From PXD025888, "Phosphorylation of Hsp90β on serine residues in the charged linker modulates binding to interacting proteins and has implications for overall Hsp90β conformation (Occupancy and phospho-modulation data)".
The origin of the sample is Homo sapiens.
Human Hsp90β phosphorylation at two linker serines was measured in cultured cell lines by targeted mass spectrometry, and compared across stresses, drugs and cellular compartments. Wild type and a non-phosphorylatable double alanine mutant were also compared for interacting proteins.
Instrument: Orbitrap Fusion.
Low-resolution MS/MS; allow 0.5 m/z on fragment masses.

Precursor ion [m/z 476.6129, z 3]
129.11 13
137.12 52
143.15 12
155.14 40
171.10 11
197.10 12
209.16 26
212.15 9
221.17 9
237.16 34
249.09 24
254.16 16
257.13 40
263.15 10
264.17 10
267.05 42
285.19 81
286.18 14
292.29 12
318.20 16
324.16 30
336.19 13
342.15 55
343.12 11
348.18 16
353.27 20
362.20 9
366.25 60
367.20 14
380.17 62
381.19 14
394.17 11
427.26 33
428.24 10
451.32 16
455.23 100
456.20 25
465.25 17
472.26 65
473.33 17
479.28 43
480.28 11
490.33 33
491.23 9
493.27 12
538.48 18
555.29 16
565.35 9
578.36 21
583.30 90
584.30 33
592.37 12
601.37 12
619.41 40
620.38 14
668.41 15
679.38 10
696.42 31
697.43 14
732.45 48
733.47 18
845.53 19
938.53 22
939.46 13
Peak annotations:
y1	155.14
y2	254.16
y3	353.27
y4	490.33
y5	619.41
y6	732.45
y7	845.53
b2	285.19
b2++	143.15
b3	342.15
b4	455.23
b5	583.30
b5++	292.29
b6	696.42
b8	938.53
b9++	538.48
y1-H2O	137.12
y4-H2O	472.26
y5-H2O	601.37
b3-H2O	324.16
a2	257.13
a5	555.29
b4 M+1	456.20
y4 M+1	491.23
b5 M+1	584.30
y5 M+1	620.38
b6 M+1	697.43
y6 M+1	733.47
b8 M+1	939.46
Likeliest peptide: HFGLQILEHVVK[Label:13C(6)15N(2)] (confident, 99%)
Precursor error: -0.5 ppm; Intensity explained: 59%; Bond coverage: 10 of 11; From protein: Exportin-5 (XPO5, Q9HAV4); Taxon: Homo sapiens; Neutral mass: 1426.817 Da; Order taken from the database: H1-F2